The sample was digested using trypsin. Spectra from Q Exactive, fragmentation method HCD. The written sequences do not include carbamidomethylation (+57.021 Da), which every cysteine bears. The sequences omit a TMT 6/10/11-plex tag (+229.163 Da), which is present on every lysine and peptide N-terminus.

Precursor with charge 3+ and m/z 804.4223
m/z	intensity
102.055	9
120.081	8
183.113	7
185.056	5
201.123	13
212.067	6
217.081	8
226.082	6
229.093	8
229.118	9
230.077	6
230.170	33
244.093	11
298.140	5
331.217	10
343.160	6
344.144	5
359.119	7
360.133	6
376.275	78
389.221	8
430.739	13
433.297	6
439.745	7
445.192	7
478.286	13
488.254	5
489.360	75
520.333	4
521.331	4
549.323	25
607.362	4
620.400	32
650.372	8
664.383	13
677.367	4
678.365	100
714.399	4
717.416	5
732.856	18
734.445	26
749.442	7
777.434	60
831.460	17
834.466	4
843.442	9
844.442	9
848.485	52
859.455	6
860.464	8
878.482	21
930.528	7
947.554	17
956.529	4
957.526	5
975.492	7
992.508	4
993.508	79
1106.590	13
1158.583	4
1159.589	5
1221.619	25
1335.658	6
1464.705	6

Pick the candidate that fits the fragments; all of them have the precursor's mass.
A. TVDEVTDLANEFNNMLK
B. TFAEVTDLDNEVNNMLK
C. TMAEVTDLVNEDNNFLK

B fits best. b and y ions with a match: 6 for A, 17 for B and 4 for C.

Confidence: 0.99
Fragment annotation:
376.275 → y1
489.360 → y2
620.400 → y3
734.445 → y4
848.485 → y5
947.554 → y6
331.217 → b1
478.286 → b2
549.323 → b3
678.365 → b4
777.434 → b5
878.482 → b6
993.508 → b7
1106.590 → b8
1221.619 → b9
1335.658 → b10
1464.705 → b11
717.416 → y4-NH3
831.460 → y5-NH3
930.528 → y6-NH3
860.464 → b6-H2O
975.492 → b7-H2O
521.331 → a3
650.372 → a4
749.442 → a5
183.113 → internal-VT-H2O
201.123 → internal-VT
217.081 → internal-TD
226.082 → internal-NE-H2O
229.093 → internal-NN
229.118 → internal-EV
230.077 → internal-DN
244.093 → internal-NE
343.160 → internal-LDN
344.144 → internal-DLD
359.119 → internal-DNE
360.133 → internal-NNM
445.192 → internal-EVTD
102.055 → imm(E)
120.081 → imm(F)
230.170 → intact tag